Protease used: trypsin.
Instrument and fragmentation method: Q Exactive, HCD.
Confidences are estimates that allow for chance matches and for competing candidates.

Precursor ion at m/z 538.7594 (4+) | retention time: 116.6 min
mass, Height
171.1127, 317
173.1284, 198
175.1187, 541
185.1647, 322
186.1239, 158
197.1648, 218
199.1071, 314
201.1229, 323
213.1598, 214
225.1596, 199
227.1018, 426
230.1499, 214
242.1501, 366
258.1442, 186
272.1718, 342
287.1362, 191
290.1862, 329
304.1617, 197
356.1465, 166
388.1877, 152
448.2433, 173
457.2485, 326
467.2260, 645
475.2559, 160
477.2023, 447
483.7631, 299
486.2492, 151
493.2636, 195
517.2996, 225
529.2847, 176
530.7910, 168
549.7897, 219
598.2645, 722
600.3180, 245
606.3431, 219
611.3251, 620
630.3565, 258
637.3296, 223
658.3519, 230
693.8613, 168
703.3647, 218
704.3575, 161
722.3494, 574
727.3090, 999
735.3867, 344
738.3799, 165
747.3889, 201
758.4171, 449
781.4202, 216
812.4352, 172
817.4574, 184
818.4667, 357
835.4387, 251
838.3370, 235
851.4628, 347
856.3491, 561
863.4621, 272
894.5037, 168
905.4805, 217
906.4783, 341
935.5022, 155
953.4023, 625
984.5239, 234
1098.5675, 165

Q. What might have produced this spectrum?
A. {"KGHYLNVTANTPEEMYER": 0.99}

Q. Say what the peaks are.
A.
175.1187,y1
186.1239,b2
287.1362,y2-NH3
304.1617,y2
356.1465,internal PEE
448.2433,b8-H2O++
457.2485,b8++
467.2260,y3
477.2023,y7++
483.7631,b9-H2O++
486.2492,b4
549.7897,b10++
598.2645,y4
600.3180,b11++
704.3575,b13-H2O++
727.3090,y5
812.4352,b7
838.3370,y6-H2O
856.3491,y6
953.4023,y7
984.5239,b9
1098.5675,b10

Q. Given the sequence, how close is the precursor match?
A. The error is +1.4 ppm, given a calculated m/z of 538.7587.

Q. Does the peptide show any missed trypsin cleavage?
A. Missed cleavages: 1; C-terminal to K1.